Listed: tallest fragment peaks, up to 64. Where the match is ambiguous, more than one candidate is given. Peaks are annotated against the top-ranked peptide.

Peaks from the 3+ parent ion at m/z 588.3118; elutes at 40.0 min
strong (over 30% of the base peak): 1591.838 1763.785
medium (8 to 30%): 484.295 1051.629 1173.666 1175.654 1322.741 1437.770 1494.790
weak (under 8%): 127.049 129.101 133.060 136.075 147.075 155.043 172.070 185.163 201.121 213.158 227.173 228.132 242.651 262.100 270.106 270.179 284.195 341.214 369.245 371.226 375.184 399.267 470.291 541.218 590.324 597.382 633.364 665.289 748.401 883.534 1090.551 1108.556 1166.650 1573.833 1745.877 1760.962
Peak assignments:
484.295,y5
242.651,y5²⁺
597.382,y6
883.534,y9
1051.629,y11
1166.650,y12
633.364,y13²⁺
1322.741,y14
1437.770,y15
1494.790,y16
1591.838,y17
172.070,b2
1573.833,y17-H2O
155.043,b2-NH3
270.106,int PGD
541.218,int PGDGVD
Match: GNPGDGVDPATGKLPGGRV-(amid) (secure, 99%)
Modifications: amidation on the C-terminus
Formula: C74H123N25O25
Monoisotopic mass: 1761.9122 Da
Mass error: +0.8 ppm
Bond coverage: 10 of 18
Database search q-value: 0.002
Protein match: Uncharacterized protein (CELE_F15E6.10, Q4R130)
Position in protein: 47-65
Taxon: Caenorhabditis elegans
Order taken from the database: G1-N2, P9-A10, T11-K13, P15-V19

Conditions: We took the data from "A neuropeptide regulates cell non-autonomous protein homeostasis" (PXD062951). The sample originates from Caenorhabditis elegans. Sample conditions: material: whole worms (adult hermaphrodites); time: day 2 of adulthood; medium: liquid culture with E. coli OP50; extract: methanol/water/acetic acid peptide extract, delipidated, size-excluded, C18 desalted. No enzymatic digestion preceded the measurement of these peptides. The instrument used was Q Exactive.